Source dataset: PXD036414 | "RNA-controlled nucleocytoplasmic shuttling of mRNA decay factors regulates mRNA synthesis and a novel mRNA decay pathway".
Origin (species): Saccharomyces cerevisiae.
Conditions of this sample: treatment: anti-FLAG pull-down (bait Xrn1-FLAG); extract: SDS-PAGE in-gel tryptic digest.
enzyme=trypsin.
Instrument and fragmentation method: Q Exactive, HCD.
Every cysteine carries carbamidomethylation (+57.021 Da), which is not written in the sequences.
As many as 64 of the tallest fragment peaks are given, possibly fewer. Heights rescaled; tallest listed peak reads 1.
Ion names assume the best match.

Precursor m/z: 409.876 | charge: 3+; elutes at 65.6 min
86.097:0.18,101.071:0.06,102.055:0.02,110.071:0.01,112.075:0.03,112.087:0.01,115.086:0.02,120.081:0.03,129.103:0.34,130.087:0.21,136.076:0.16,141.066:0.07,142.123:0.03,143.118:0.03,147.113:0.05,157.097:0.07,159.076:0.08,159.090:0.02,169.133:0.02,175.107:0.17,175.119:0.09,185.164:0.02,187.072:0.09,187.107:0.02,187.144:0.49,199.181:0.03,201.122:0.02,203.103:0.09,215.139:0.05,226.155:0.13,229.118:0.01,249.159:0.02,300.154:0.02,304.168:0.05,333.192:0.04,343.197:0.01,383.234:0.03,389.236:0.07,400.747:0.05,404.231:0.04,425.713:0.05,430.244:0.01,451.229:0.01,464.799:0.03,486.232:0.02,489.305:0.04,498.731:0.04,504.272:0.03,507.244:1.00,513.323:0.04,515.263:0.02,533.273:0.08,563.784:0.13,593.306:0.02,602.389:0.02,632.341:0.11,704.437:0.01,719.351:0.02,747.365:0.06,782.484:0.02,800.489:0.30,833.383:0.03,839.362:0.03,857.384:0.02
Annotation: 86.097 -> imm L/I, 102.055 -> imm E, 112.087 -> imm R-NH3, 120.081 -> imm F, 136.076 -> imm Y, 175.119 -> y1, 187.144 -> a2, 215.139 -> b2, 304.168 -> y4²⁺, 425.713 -> y6²⁺, 451.229 -> y3, 498.731 -> y7-NH3²⁺, 507.244 -> y7²⁺, 563.784 -> y8²⁺, 719.351 -> y5-NH3, 833.383 -> y6-NH3
Potential peptides:
- TIYNERFER (99%)
Molecular formula: C54H82N16O17
Theoretical neutral mass: 1226.6044 Da
Intensity explained: 46%
Backbone bonds with an ion: 6 of 8
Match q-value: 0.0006
Protein's organism: Saccharomyces cerevisiae
Measured neutral mass: 1226.606 Da
Probable second peptide in the scan: TTPKPTLTQLK (3+, m/z 409.92): 147.113 -> y1, 203.103 -> b2, 300.154 -> b3, 489.305 -> y4, 602.389 -> y5, 800.489 -> y7